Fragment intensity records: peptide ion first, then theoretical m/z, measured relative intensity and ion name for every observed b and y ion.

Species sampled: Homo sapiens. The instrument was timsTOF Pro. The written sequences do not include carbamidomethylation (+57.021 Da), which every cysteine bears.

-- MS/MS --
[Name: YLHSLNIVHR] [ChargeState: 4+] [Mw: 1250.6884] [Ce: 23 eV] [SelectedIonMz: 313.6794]
moz = 312.178, i = 1000, assignment = y2
moz = 411.246, i = 656, assignment = y3
moz = 414.214, i = 550, assignment = b3
moz = 524.330, i = 542, assignment = y4
moz = 838.489, i = 511, assignment = y7
moz = 638.373, i = 405, assignment = y5
moz = 421.232, i = 359, assignment = b7++
moz = 751.457, i = 76, assignment = y6

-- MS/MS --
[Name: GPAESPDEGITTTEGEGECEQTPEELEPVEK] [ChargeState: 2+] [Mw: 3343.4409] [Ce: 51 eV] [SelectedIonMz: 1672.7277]
moz = 1170.589, i = 1000, assignment = y10
moz = 783.316, i = 902, assignment = b8
moz = 1069.541, i = 671, assignment = y9
moz = 654.273, i = 524, assignment = b7
moz = 1155.516, i = 524, assignment = b12
moz = 843.446, i = 463, assignment = y7
moz = 472.277, i = 122, assignment = y4

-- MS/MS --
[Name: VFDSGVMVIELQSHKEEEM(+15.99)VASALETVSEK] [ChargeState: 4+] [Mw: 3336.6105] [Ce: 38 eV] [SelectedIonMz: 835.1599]
moz = 563.304, i = 1000, assignment = y5
moz = 1231.583, i = 644, assignment = b22++
moz = 567.306, i = 591, assignment = y11++
moz = 705.345, i = 591, assignment = y13++
moz = 963.499, i = 538, assignment = y9
moz = 900.453, i = 523, assignment = b16++
moz = 1074.510, i = 492, assignment = y19++
moz = 1367.170, i = 492, assignment = y24++
moz = 605.293, i = 485, assignment = b6
moz = 835.402, i = 470, assignment = b8
moz = 1195.573, i = 470, assignment = y21++
moz = 1034.536, i = 455, assignment = y10
moz = 362.171, i = 447, assignment = b3
moz = 438.737, i = 447, assignment = y8++
moz = 692.346, i = 447, assignment = y6
moz = 1267.101, i = 439, assignment = b23++
moz = 805.430, i = 424, assignment = y7
moz = 363.187, i = 409, assignment = y3
moz = 736.333, i = 409, assignment = b7
moz = 1301.649, i = 371, assignment = y23++
moz = 834.388, i = 356, assignment = y15++
moz = 1252.115, i = 356, assignment = y22++
moz = 506.225, i = 341, assignment = b5
moz = 1133.605, i = 341, assignment = y11
moz = 640.824, i = 333, assignment = y12++
moz = 449.203, i = 303, assignment = b4
moz = 966.965, i = 303, assignment = y17++
moz = 276.155, i = 295, assignment = y2
moz = 1010.481, i = 295, assignment = y18++
moz = 771.885, i = 288, assignment = b14++
moz = 247.144, i = 265, assignment = b2
moz = 1131.052, i = 258, assignment = y20++
moz = 1077.529, i = 242, assignment = b10
moz = 835.932, i = 227, assignment = b15++
moz = 1667.768, i = 227, assignment = y15
moz = 1405.703, i = 220, assignment = b13
moz = 876.467, i = 212, assignment = y8
moz = 462.256, i = 189, assignment = y4

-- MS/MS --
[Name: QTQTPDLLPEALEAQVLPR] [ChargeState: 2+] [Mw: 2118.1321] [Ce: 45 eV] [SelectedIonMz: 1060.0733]
moz = 459.220, i = 1000, assignment = b4
moz = 1222.679, i = 631, assignment = y11
moz = 683.420, i = 564, assignment = y6
moz = 230.114, i = 539, assignment = b2
moz = 784.384, i = 477, assignment = b7
moz = 358.172, i = 431, assignment = b3
moz = 272.172, i = 359, assignment = y2
moz = 484.324, i = 333, assignment = y4
moz = 671.299, i = 318, assignment = b6
moz = 612.383, i = 308, assignment = y5
moz = 812.462, i = 308, assignment = y7
moz = 897.468, i = 297, assignment = b8
moz = 556.273, i = 261, assignment = b5
moz = 385.256, i = 231, assignment = y3
moz = 925.547, i = 226, assignment = y8
moz = 1125.626, i = 210, assignment = y10
moz = 1335.763, i = 205, assignment = y12
moz = 1436.727, i = 164, assignment = b13
moz = 1123.563, i = 128, assignment = b10
moz = 1194.600, i = 118, assignment = b11
moz = 996.584, i = 113, assignment = y9
moz = 994.520, i = 56, assignment = b9
moz = 1660.927, i = 56, assignment = y15
moz = 1507.764, i = 51, assignment = b14

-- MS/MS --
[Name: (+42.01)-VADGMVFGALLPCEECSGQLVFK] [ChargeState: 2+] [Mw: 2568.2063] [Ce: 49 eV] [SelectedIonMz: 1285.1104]
moz = 516.212, i = 1000, assignment = b5
moz = 819.371, i = 767, assignment = b8
moz = 890.408, i = 767, assignment = b9
moz = 615.281, i = 698, assignment = b6
moz = 1116.576, i = 595, assignment = b11
moz = 393.250, i = 569, assignment = y3
moz = 938.476, i = 561, assignment = y8
moz = 1003.492, i = 552, assignment = b10
moz = 294.181, i = 543, assignment = y2
moz = 1213.629, i = 509, assignment = b12
moz = 691.414, i = 474, assignment = y6
moz = 762.349, i = 474, assignment = b7
moz = 506.334, i = 457, assignment = y4
moz = 1566.729, i = 354, assignment = y13
moz = 778.446, i = 216, assignment = y7
moz = 1453.645, i = 86, assignment = y12

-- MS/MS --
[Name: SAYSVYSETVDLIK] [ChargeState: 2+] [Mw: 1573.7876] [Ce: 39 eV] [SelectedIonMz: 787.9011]
moz = 904.499, i = 1000, assignment = y8
moz = 587.376, i = 848, assignment = y5
moz = 322.140, i = 797, assignment = b3
moz = 409.172, i = 772, assignment = b4
moz = 1067.562, i = 772, assignment = y9
moz = 671.304, i = 747, assignment = b6
moz = 488.308, i = 620, assignment = y4
moz = 758.336, i = 620, assignment = b7
moz = 688.424, i = 583, assignment = y6
moz = 817.467, i = 570, assignment = y7
moz = 508.240, i = 506, assignment = b5
moz = 1253.662, i = 152, assignment = y11
moz = 1166.630, i = 127, assignment = y10

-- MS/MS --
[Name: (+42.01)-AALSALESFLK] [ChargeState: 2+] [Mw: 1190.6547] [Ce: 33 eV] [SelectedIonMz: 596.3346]
moz = 894.493, i = 1000, assignment = y8
moz = 807.461, i = 727, assignment = y7
moz = 494.297, i = 625, assignment = y4
moz = 736.424, i = 528, assignment = y6
moz = 623.340, i = 458, assignment = y5
moz = 298.176, i = 352, assignment = b3
moz = 385.208, i = 324, assignment = b4
moz = 1007.577, i = 259, assignment = y9
moz = 1078.614, i = 245, assignment = y10
moz = 569.329, i = 199, assignment = b6
moz = 456.245, i = 185, assignment = b5
moz = 698.372, i = 153, assignment = b7
moz = 407.265, i = 130, assignment = y3
moz = 260.197, i = 60, assignment = y2